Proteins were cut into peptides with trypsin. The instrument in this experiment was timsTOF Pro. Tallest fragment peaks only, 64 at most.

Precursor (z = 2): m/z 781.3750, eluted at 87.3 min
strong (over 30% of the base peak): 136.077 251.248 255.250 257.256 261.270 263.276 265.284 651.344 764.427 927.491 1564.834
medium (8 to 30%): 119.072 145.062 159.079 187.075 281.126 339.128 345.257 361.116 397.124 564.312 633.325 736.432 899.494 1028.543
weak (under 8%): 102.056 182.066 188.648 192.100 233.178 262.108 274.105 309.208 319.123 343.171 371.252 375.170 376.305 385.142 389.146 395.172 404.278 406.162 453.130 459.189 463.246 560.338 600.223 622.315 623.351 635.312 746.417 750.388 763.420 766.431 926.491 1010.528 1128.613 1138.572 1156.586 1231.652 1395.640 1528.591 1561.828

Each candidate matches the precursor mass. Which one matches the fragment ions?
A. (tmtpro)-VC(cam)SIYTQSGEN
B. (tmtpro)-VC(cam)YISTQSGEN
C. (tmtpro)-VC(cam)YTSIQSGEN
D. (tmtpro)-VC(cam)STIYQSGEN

Answer: A
Count of matched b and y ions: 10 for A, 8 for B, 7 for C and 8 for D.

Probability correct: 0.99
Assignments: 102.06 imm E, 136.08 imm Y, 262.11 y(2)+, 274.11 int. SGE, 319.12 y(3)+, 404.28 b(1)+, 406.16 y(4)+, 564.31 b(2)+, 623.35 a(3)+, 633.33 b(3)-H2O+, 651.34 b(3)+, 736.43 a(4)+, 746.42 b(4)-H2O+, 764.43 b(4)+, 899.49 a(5)+, 927.49 b(5)+, 1010.53 b(6)-H2O+, 1028.54 b(6)+, 1138.57 b(7)-H2O+, 1156.59 b(7)+